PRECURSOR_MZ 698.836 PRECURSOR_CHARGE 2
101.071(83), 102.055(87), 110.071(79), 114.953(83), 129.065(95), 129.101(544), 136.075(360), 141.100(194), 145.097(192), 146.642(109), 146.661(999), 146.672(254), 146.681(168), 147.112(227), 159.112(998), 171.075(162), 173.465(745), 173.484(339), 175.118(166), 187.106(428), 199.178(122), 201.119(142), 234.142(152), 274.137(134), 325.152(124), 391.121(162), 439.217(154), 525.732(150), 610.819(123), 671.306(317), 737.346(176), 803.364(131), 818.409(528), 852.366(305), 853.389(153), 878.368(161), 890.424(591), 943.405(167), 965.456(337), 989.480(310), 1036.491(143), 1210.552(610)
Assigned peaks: imm. E at 102.055 | y1-H2O at 129.101 | y1 at 147.112 | a2 at 159.112 | b2 at 187.106 | b3 at 274.137 | y6 at 737.346 | y7 at 852.366 | y8 at 965.456 | y9 at 1036.491 | y11 at 1210.552
Proposed peptide: SVSSALDDSEMKK
Chance of being right: 99%
Theoretical neutral mass: 1395.6552 Da | Bonds covered: 7 of 12 | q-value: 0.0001 | Protein's organism: Labeo rohita

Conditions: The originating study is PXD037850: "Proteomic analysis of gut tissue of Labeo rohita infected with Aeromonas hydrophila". The material is from Labeo rohita. Recorded for this sample: material: intestine tissue; treatment: vehicle (PBS injection); time: 48 hours post infection. The digesting enzyme was trypsin. Precursors were fragmented using HCD; instrument: Orbitrap Fusion.